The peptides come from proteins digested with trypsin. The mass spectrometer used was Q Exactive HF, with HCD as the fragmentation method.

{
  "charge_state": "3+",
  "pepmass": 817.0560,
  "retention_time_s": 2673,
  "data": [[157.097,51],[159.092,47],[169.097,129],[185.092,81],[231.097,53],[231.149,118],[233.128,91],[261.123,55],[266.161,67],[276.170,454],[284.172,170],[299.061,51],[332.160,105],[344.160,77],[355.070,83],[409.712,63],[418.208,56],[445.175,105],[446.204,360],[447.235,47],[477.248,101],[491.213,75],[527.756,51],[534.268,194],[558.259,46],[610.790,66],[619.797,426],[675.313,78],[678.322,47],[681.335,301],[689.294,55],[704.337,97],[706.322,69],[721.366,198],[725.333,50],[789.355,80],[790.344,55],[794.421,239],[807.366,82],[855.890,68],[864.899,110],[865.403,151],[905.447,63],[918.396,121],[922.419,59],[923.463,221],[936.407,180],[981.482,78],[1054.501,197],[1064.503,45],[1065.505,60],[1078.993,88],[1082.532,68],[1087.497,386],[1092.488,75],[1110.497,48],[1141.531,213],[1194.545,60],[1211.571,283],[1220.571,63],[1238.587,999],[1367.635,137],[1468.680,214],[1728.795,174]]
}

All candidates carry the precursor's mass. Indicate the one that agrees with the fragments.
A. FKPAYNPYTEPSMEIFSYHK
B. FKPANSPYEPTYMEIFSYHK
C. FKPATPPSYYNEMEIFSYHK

Option A, FKPAYNPYTEPSMEIFSYHK. b and y ion matches: 22 for A, 11 for B and 11 for C.

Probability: 99%
Peak assignments: y2 (284.172) | y3 (447.235) | y4 (534.268) | y5 (681.335) | y6 (794.421) | y7 (923.463) | y8 (1054.501) | y8 2+ (527.756) | y9 (1141.531) | y10 (1238.587) | y10 2+ (619.797) | y11 (1367.635) | y12 (1468.680) | y14 (1728.795) | y14 2+ (864.899) | y18 2+ (1087.497) | y18 3+ (725.333) | b2 (276.170) | b6 (721.366) | b7 2+ (409.712) | b8 (981.482) | b9 (1082.532) | b10 (1211.571) | y2-H2O (266.161) | y7-H2O (905.447) | y10-H2O (1220.571) | y10-H2O 2+ (610.790) | y11-H2O 2+ (675.313) | y13-H2O 2+ (807.366) | y14-H2O 2+ (855.890) | y18-NH3 2+ (1078.993) | b6-NH3 (704.337) | b9-NH3 (1065.505) | b10-NH3 (1194.545) | internal PS-CO (157.097) | internal PA (169.097) | internal PS (185.092) | internal TE (231.097) | internal PY-CO (233.128) | internal PY (261.123) | internal PAY (332.160) | internal EPSM (445.175) | internal PAYN (446.204) | internal PYTE (491.213) | internal PSMEI (558.259) | internal PAYNPY (706.322) | y14 2+ M+1 (865.403)